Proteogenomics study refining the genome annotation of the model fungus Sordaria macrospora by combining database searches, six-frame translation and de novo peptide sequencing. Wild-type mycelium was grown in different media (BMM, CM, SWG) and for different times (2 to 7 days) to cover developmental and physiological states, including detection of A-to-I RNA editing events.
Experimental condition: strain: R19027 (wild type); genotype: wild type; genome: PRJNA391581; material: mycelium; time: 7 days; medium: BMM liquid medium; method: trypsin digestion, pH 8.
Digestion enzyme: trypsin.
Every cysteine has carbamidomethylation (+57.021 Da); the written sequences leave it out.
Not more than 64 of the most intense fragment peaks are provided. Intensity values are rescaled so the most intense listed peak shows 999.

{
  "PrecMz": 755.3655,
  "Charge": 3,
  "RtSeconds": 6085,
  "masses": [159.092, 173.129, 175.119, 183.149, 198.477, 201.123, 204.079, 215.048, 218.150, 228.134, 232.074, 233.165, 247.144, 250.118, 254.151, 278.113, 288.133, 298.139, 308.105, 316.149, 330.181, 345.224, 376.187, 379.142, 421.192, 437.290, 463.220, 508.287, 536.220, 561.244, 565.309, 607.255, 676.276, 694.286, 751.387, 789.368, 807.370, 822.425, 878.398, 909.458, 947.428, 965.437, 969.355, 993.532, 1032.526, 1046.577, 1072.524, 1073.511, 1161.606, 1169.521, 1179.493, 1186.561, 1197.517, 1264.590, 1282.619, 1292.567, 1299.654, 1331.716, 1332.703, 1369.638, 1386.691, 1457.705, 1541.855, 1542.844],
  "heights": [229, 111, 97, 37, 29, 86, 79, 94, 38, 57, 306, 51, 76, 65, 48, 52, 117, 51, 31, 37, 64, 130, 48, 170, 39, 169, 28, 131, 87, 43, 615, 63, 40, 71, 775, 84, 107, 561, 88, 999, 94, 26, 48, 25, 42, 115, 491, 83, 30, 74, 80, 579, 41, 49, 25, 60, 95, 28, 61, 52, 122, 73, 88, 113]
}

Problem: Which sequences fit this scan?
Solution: ACFLDSLASLNYSAWGYGLR (0.99)

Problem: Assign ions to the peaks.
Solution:
159.09 W immonium
173.13 internal-SL-CO
175.12 y1
201.12 internal-SL
204.08 a2
228.13 internal-LN
232.07 b2
250.12 internal-NY-CO
278.11 internal-NY
298.14 internal-LDS-H2O
308.11 internal-CF
316.15 internal-LDS
345.22 y3
376.19 internal-FLD
379.14 b3
421.19 internal-CFL
463.22 internal-FLDS
508.29 y4
536.22 internal-CFLD
565.31 y5
607.26 b5
676.28 b6-H2O
694.29 b6
751.39 y6
807.37 b7
822.43 y7
909.46 y8
947.43 b9-H2O
965.44 b9
1072.52 y9
1186.56 y10
1282.62 y11-NH3
1299.65 y11
1386.69 y12
1457.71 y13